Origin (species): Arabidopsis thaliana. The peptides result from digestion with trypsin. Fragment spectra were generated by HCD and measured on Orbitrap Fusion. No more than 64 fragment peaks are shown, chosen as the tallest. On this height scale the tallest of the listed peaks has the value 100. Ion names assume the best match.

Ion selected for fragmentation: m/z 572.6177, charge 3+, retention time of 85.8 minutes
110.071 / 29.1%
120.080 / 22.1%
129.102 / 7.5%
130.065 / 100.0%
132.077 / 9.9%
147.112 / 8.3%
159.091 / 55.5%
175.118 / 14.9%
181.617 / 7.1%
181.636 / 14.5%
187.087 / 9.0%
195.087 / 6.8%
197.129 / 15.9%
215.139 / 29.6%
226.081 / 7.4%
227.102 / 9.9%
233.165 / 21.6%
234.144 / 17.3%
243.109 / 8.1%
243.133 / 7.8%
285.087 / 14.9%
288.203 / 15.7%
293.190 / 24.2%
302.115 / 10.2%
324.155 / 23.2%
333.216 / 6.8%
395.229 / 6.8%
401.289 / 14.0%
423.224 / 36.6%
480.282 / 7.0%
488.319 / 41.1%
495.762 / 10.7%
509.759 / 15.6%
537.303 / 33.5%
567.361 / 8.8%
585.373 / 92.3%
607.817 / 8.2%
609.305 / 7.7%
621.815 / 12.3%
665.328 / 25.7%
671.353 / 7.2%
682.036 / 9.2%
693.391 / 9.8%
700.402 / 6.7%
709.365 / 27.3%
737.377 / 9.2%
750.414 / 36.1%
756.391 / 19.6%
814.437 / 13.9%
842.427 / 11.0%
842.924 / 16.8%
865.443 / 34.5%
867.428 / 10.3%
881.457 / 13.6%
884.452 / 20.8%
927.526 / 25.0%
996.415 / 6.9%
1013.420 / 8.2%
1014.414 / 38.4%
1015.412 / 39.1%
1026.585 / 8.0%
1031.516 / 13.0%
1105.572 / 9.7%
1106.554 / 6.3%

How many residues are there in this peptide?
The peptide has 16 residues.

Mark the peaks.
159.091: W immonium
423.224: internal PPEV
750.414: y(8)
865.443: y(9)
537.303: y(5)
665.328: b(6)
324.155: internal PPE
120.080: F immonium
234.144: y(2)
693.391: y(7)
737.377: y(14)^2
147.112: y(1)
243.109: b(2)
609.305: internal PPEVW
129.102: y(1)-H2O
226.081: b(2)-NH3
480.282: y(4)
333.216: y(3)

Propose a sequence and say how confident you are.
NQPPEVWDGGVGFVSK - 0.99

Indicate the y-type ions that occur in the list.
y1, y2, y3, y4, y5, y7, y8, y9 and y14.

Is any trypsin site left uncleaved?
Count: 0.

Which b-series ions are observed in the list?
b2 and b6.